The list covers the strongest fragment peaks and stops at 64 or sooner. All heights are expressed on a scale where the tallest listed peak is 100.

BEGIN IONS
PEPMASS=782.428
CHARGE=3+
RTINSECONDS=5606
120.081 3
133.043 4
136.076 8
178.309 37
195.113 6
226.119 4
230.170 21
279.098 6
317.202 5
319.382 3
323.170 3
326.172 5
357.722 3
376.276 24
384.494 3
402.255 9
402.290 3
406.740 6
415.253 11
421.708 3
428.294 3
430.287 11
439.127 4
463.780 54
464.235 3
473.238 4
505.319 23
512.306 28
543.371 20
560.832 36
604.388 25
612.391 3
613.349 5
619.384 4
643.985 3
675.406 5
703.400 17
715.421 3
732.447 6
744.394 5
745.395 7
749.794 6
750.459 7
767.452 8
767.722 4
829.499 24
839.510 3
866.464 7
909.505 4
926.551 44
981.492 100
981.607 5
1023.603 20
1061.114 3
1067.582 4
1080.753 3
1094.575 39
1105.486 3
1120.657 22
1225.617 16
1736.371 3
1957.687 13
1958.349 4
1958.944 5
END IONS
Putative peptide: (tmt)-SLLC(cam)YDIMPPPPQVEK(tmt)
Posterior probability: 99%
Mods: a TMT 6/10/11-plex tag on the N-terminus, carbamidomethylation on C4 and a TMT 6/10/11-plex tag on K16
Chemical formula: C101[13C]8H175N21[15N]2O29S2
Calculated monoisotopic mass: 2344.2577 Da
Share of listed intensity explained: 78%
Bonds covered: 15 of 15
Observed mass: 2344.262 Da
Specificity: one end was not made by the enzyme
Stretches of unproven order: none
What each peak is:
- 376.276: y1+
- 505.319: y2+
- 604.388: y3+
- 732.447: y4+
- 829.499: y5+
- 415.253: y5++
- 926.551: y6+
- 463.780: y6++
- 1023.603: y7+
- 512.306: y7++
- 1120.657: y8+
- 560.832: y8++
- 317.202: b1+
- 430.287: b2+
- 543.371: b3+
- 703.400: b4+
- 866.464: b5+
- 981.492: b6+
- 1094.575: b7+
- 1225.617: b8+
- 715.421: y4-NH3+
- 357.722: y4-H2O++
- 406.740: y5-NH3++
- 402.290: a2+
- 675.406: a4+
- 195.113: int PP
- 226.119: int PQ
- 279.098: int YD
- 323.170: int PPQ
- 439.127: int C(cam)YD
- 133.043: Imm-C(cam)
- 136.076: Imm-Y
- 230.170: whole tag

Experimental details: This sample is of Arabidopsis thaliana origin. Recorded for this sample: strain: Col-4; material: seedlings; genotype: wild type; medium: half-strength Murashige and Skoog, 1% sucrose, agar; fraction: 5. Cleaved with trypsin. MS/MS on Orbitrap Fusion Lumos, fragmentation by HCD.